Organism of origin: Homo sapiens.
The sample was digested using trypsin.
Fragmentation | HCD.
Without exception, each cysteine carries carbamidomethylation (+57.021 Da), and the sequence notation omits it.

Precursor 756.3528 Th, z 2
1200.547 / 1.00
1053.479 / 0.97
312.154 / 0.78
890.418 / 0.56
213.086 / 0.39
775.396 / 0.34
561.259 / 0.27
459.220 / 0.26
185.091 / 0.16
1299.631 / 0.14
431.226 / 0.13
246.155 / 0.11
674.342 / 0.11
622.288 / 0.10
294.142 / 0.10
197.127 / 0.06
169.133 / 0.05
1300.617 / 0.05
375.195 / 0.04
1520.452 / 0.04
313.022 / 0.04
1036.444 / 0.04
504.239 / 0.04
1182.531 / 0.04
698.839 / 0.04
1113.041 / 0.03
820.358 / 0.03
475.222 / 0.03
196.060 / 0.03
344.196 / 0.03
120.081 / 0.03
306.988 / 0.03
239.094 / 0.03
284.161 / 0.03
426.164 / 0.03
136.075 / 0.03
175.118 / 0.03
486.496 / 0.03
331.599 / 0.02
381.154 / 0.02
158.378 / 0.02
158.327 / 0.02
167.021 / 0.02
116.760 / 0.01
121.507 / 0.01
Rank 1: DPVFYDTLGEEAR
Match confidence: confident, 99%
Calculated mass: 1510.6940 Da; Cleavages seen: 12 of 12; Organism: Homo sapiens; Residues the ladder does not order: none
Interpreted peaks: {"F immonium": 120.081, "Y immonium": 136.075, "PV-CO internal": 169.133, "y1": 175.118, "a2": 185.091, "PV internal": 197.127, "b2": 213.086, "y2": 246.155, "a3": 284.161, "b3-H2O": 294.142, "b3": 312.154, "PVF internal": 344.196, "y3": 375.195, "FYD internal": 426.164, "a4": 431.226, "b4": 459.220, "y4": 504.239, "y5": 561.259, "b5": 622.288, "y6": 674.342, "y12 2+": 698.839, "y7": 775.396, "y8": 890.418, "y9-NH3": 1036.444, "y9": 1053.479, "y10-H2O": 1182.531, "y10": 1200.547}